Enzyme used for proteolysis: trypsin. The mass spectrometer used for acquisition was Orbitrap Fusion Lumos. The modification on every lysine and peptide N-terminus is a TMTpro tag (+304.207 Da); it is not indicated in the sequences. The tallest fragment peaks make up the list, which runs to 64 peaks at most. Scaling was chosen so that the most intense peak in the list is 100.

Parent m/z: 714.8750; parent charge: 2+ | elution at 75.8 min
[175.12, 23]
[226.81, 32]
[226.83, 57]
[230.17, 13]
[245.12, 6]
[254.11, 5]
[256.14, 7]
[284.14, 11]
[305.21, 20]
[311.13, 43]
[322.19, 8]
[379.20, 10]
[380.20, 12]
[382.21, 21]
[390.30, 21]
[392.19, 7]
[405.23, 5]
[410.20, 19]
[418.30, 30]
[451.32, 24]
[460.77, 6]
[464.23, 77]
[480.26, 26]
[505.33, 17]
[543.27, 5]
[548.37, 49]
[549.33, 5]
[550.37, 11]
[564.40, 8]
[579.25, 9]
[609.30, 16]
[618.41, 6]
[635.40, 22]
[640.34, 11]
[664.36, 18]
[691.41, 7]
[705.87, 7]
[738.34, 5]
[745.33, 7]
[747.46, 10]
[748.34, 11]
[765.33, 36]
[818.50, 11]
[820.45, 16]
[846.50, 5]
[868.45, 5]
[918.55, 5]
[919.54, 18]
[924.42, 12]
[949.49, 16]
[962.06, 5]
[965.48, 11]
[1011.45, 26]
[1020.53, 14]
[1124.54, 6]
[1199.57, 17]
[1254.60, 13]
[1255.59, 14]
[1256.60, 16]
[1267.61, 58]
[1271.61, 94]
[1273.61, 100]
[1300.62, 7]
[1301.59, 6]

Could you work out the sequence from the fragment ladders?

With m/z 714.8750 and charge 2+, the precursor has a neutral mass of 1427.735 Da.

y ions, from the C-terminus, starting at water plus a proton (19.018):
y1 175.12: +156.10 = R
y 480.26: +305.14 = an open gap
y 609.30: +129.04 = E
y 738.34: +129.04 = E
y 924.42: +186.08 = W
y 1011.45: +87.03 = S
From the last y ion to the whole peptide (MH+): 417.29 = L/I with the terminal +304.21

Take a proton (1.007) as the start and read the b series from the N-terminus:
b1 418.30: +417.29 = L/I with the terminal +304.21
b2 505.33: +87.03 = S
b3 691.41: +186.08 = W
b4 820.45: +129.04 = E
b5 949.49: +129.04 = E
b6 1020.53: +71.04 = A
MH+ less water exceeds the last b ion by 390.20, corresponding to an open gap

Joining the ladders at b 1020.53 and y 175.12: 234.10 = a gap that may be A + Y, or F + S, or H + P (this step gives no order)

Putting the steps together: LSWEEA(234.10 Da)R. This is not a full sequence. Read L as L or I.

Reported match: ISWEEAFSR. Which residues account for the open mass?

The gap of 234.10 is FS, calculated 234.100.
Calculated mass 1427.737 Da; observed 1427.735 Da.

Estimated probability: 99%
Fragment annotation: y1 (175.12), y2-NH3 (245.12), intact tag (305.21), a1 (390.30), y3-NH3 (392.19), b1 (418.30), y4 (480.26), b2 (505.33), y5 (609.30), b3 (691.41), parent-H2O(2+) (705.87), y6 (738.34), b4 (820.45), y7 (924.42), b5 (949.49), y8 (1011.45), b6 (1020.53)
Apparently also in the isolation window: TVLEALPAASHPMDVMR (3+, m/z 714.72): y3 (405.23), b4 (747.46), y6 (748.34), b5 (818.50)